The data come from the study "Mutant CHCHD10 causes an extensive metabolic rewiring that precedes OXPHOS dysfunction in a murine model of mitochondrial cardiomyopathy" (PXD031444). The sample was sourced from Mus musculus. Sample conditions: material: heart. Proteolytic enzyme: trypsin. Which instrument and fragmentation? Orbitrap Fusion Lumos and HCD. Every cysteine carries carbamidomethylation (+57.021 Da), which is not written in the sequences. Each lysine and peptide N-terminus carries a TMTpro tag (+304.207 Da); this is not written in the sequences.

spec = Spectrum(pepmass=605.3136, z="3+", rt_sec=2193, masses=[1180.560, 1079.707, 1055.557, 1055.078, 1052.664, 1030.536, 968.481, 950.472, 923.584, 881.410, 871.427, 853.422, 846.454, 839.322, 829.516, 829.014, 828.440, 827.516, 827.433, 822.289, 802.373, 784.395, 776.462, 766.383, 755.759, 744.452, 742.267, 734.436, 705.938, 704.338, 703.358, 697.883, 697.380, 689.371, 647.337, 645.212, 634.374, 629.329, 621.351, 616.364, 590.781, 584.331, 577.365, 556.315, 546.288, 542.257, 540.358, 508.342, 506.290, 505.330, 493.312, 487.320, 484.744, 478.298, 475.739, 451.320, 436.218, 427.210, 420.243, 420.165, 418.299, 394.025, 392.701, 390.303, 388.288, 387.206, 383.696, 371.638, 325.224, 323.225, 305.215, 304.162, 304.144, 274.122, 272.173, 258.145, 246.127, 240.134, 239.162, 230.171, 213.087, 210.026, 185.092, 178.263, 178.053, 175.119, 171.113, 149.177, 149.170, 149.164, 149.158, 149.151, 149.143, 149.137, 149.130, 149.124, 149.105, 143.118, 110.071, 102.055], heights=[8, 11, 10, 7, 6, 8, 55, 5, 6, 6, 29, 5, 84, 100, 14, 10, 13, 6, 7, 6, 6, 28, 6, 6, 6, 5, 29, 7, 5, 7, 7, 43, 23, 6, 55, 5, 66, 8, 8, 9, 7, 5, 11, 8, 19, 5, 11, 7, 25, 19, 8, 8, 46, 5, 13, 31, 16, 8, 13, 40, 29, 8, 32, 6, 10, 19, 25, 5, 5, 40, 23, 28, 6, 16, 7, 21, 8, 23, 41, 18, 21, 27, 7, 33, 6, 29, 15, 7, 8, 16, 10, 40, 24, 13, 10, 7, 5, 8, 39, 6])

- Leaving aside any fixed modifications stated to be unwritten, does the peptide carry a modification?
  No modifications to list.

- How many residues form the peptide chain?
  Number of residues: 13.

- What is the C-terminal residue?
  The residue is arginine (R).

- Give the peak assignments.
  y1 +R 175.119
y2 +E 304.162
y4 +LE 546.288
y5 +T 647.337
y6 +H 784.395
y6++ 392.701
y7 +S 871.427
y7++ 436.218
y8 +P 968.481
y8++ 484.744
y9++ +D 542.257
y10 +P 1180.560
y10++ 590.781
b1 +L 418.299
b2 +S 505.330
b3 +E 634.374
b5 +PD 846.454
b7 +PS 1030.536
y5-H2O 629.329
y6-H2O 766.383
y6-H2O++ 383.696
y7-H2O 853.422
y7-H2O++ 427.210
y8-H2O 950.472
y8-H2O++ 475.739
b2-H2O 487.320
b3-H2O 616.364
b5-H2O 828.440
a1 390.303
internal PS 185.092
internal PD 213.087
imm. E 102.055
imm. H 110.071
intact tag 305.215

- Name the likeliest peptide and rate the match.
  LSEPDPSHTLEER (confident)